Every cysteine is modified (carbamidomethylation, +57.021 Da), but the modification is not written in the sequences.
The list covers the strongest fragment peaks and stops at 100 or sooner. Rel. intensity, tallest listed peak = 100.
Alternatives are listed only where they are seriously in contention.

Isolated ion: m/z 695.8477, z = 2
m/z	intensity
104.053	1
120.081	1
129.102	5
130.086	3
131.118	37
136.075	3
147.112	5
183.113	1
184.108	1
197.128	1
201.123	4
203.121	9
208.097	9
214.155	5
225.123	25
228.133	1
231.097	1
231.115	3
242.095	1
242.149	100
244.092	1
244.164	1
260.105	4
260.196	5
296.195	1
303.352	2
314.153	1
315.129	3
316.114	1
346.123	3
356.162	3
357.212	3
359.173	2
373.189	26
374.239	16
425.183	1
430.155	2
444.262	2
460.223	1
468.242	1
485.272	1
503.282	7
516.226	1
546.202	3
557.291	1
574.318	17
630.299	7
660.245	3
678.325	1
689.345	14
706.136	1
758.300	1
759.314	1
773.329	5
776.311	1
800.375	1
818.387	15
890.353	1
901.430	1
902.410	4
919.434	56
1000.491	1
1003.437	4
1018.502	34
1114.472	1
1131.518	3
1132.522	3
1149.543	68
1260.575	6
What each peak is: none made
Candidate: no reliable match
Neutral mass: 1389.681 Da

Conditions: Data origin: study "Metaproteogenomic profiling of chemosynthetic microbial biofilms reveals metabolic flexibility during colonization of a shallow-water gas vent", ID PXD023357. The digestion used trypsin.